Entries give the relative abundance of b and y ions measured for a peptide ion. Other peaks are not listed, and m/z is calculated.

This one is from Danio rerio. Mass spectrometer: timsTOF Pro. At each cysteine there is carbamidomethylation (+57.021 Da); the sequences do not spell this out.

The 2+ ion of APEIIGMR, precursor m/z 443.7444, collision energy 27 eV
298.140 30 b3
306.159 26 y2
363.181 75 y3
411.224 12 b4
476.265 100 y4
524.308 32 b5
581.329 12 b6
589.349 82 y5
718.392 60 y6
815.444 20 y7

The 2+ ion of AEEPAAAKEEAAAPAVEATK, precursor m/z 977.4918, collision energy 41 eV
248.160 69 y2
319.198 34 y3
448.240 14 y4
498.219 47 b5
547.309 70 y5
569.257 100 b6
640.294 56 b7
715.398 34 y7
768.389 41 b8
786.436 58 y8
857.473 19 y9
897.431 16 b9
928.510 45 y10
1026.474 30 b10
1057.552 14 y11
1097.511 28 b11
1239.585 56 b13
1314.690 14 y13

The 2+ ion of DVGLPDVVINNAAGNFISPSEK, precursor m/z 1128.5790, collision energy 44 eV
215.103 21 b2
272.124 54 b3
363.187 20 y3
385.208 33 b4
460.240 100 y4
482.261 17 b5
547.272 48 y5
597.288 27 b6
660.356 17 y6
696.356 27 b7
795.425 6 b8
807.425 15 y7
908.509 19 b9
921.468 14 y8
978.489 37 y9
1022.552 28 b10
1049.526 22 y10
1120.563 24 y11
1136.595 24 b11
1234.606 14 y12
1335.690 8 b14